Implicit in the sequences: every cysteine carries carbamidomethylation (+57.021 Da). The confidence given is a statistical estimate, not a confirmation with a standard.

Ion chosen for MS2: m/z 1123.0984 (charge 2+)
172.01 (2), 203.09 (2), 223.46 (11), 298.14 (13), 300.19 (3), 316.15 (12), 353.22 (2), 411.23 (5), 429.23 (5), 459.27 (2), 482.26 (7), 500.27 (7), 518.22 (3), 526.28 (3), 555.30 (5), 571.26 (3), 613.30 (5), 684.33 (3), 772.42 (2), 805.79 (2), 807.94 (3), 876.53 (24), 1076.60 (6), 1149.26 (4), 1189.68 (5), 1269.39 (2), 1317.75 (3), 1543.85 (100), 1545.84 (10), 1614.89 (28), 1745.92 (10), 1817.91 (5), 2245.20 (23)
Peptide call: ESVIAMAPEGALAEPAKFKGTK
Chance of being right: 90%
Mods: none
Chemical formula: C100H165N25O31S
Mass error: -0.1 ppm
Share of listed intensity explained: 76%
Bonds covered: 9 of 21
Measured neutral mass: 2244.182 Da
Peak assignments:
203.09	AM internal
298.14	b3-H2O+
300.19	SVI internal
316.15	b3+
411.23	b4-H2O+
429.23	b4+
482.26	b5-H2O+
500.27	b5+
613.30	b6-H2O+
684.33	b7-H2O+
772.42	y15++
807.94	y16++
876.53	y8+
1076.60	y10+
1189.68	y11+
1317.75	y13+
1543.85	y15+
1614.89	y16+
1745.92	y17+

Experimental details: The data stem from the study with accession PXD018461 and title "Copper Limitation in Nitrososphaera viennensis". The sample analysed here came from Nitrososphaera viennensis EN76. The sample: strain: EN76; material: cells; treatment: copper limitation (TETA chelator); time: 13 days; extract: TRIzol protein extract. Enzymatic digestion was performed using trypsin. Data were collected on Q Exactive Plus. Multiply charged fragments may be listed at their singly charged m/z, since the data were charge-deconvoluted.